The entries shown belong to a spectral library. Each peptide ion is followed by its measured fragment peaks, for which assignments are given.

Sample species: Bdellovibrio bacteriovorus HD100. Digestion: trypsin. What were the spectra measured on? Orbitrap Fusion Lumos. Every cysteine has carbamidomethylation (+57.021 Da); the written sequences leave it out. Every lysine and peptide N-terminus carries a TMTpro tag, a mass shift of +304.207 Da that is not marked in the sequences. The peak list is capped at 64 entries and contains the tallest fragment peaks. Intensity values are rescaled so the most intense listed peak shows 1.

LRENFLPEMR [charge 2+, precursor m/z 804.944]
    175.119/0.198 [y1]
    213.440/0.031
    226.815/0.253
    226.831/0.152
    230.169/0.117
    233.181/0.038
    257.360/0.033
    289.131/0.039 [y2-NH3]
    294.783/0.027
    305.213/0.102 [tag ion]
    306.138/0.042
    306.159/0.588 [y2]
    323.224/0.040
    346.481/0.030
    348.165/0.031
    388.288/0.048
    418.296/0.085 [b1]
    434.257/0.045
    442.813/0.031
    451.319/0.168
    478.264/0.032
    483.767/0.047
    515.225/0.059 [y4-NH3]
    525.321/0.032
    532.252/0.076 [y4]
    539.318/0.052 [b6++]
    546.853/0.032
    574.401/0.044 [b2]
    604.358/0.052
    607.390/0.062
    645.333/0.042 [y5]
    652.368/0.077 [b8++]
    661.381/0.058
    703.441/0.050 [b3]
    726.891/0.046
    760.448/0.049
    774.921/0.122
    783.926/0.113
    796.004/0.061
    796.431/1.000 [precursor-NH3++]
    885.463/0.036
    906.444/0.055 [y7]
    947.524/0.051 [b5-NH3]
    1035.491/0.046 [y8]
    1049.638/0.112 [a6]
    1053.642/0.043
    1060.606/0.056 [b6-NH3]
    1077.628/0.109 [b6]
    1157.689/0.053
    1158.690/0.055
    1275.732/0.186 [a8]
    1303.730/0.382 [b8]
    1304.751/0.050
    1389.699/0.038
    1430.704/0.070
    1432.707/0.071
    1433.726/0.082
    1434.731/0.126
    1437.720/0.070
    1446.859/0.128
    1447.878/0.345
    1453.910/0.155
    1454.871/0.118
    1643.929/0.045
Reliability: high, 99%

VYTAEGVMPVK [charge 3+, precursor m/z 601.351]
    136.075/0.438 [imm Y]
    223.107/0.041
    226.817/0.414
    226.833/0.090
    227.103/0.117
    230.170/0.102
    233.180/0.030
    251.103/0.039
    258.108/0.032 [AEG internal]
    284.123/0.287
    305.214/0.218 [tag ion]
    323.226/0.099
    324.224/0.169 [y3++]
    361.214/0.153
    362.237/0.051
    369.213/0.120
    388.288/0.118
    389.743/0.044 [y4++]
    404.282/0.146 [b1]
    413.753/0.044
    434.741/0.086
    450.315/0.052
    451.280/0.056
    451.320/1.000 [y1]
    475.320/0.041
    486.293/0.031
    498.331/0.045
    511.828/0.761
    522.356/0.350
    550.389/0.212 [y2]
    560.353/0.193
    567.344/0.131 [b2]
    590.345/0.240
    609.388/0.510
    616.896/0.790
    617.398/0.909
    647.440/0.780 [y3]
    668.393/0.197 [b3]
    718.400/0.040
    730.445/0.101
    739.430/0.232 [b4]
    745.266/0.034
    758.455/0.240
    758.955/0.392
    772.454/0.155
    778.479/0.090 [y4]
    801.501/0.077
    815.497/0.100
    818.492/0.045
    820.465/0.043
    822.472/0.076
    867.530/0.052
    868.466/0.134 [b5]
    925.494/0.634 [b6]
    926.394/0.028
    996.566/0.054 [a7]
    1024.561/0.134 [b7]
    1076.661/0.036
    1078.678/0.051
    1356.813/0.029
    1482.831/0.031
    1491.827/0.046
Reliability: high, 99%